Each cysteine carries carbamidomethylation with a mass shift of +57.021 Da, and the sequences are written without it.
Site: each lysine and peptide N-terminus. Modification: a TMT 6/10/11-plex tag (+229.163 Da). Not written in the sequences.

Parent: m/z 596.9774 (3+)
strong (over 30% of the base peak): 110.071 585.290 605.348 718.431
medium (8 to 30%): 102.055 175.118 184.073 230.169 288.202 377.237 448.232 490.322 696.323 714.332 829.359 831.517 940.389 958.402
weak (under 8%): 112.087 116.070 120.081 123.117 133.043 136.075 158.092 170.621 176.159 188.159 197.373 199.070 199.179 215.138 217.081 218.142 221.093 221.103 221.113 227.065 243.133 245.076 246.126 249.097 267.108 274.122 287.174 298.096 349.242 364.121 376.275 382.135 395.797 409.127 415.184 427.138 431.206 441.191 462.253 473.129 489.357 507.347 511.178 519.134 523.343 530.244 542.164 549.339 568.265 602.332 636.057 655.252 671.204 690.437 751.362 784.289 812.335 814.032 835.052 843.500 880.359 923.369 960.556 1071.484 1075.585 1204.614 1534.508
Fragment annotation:
175.118: y1 +R
288.202: y2 +L
448.232: y3 +C
585.290: y4 +H
714.332: y5 +E
829.359: y6 +D
415.184: y6^2+
958.402: y7 +E
1071.484: y8 +L
377.237: b1 +F
490.322: b2 +L
605.348: b3 +N(deam)
718.431: b4 +L
831.517: b5 +L
960.556: b6 +E
1075.585: b7 +D
751.362: b10^2+ +EHC
158.092: y1-NH3
431.206: y3-NH3
568.265: y4-NH3
696.323: y5-H2O
812.335: y6-NH3
940.389: y7-H2O
349.242: a1
690.437: a4
215.138: int. LE-CO
217.081: int. ED-CO
227.065: int. ED-H2O
243.133: int. LE
245.076: int. ED
246.126: int. CL-CO
249.097: int. EH-H2O
267.108: int. EH
274.122: int. CL
298.096: int. HC
364.121: int. DEH-H2O
382.135: int. DEH
409.127: int. EHC-H2O
427.138: int. EHC
511.178: int. EDEH
542.164: int. DEHC
102.055: Imm-E
110.071: Imm-H
112.087: Imm-R-NH3
120.081: Imm-F
133.043: Imm-C(cam)
230.169: cleaved tag
Match: FLN(deam)LLEDEHCLR, 0.99
Modified residues: deamidation on N3 | Elemental formula: C76[13C]4H126N19[15N]O24S | Theoretical neutral mass: 1787.9079 Da | Precursor error: +1.4 ppm | Intensity explained: 86% | Bonds covered: 11 of 11 | Protein match: Vesicle-fusing ATPase (NEMVEDRAFT_v1g171134, A7SJ74) | Location: 728-739 | Taxon: Nematostella vectensis | Neutral mass: 1787.910 Da | Residues the ladder does not order: none

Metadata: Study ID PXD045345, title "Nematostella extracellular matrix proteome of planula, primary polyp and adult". The specimen is from Nematostella vectensis. Recorded for this sample: material: decellularized mesoglea (extracellular matrix). Proteins were digested with trypsin. Acquired on Q Exactive.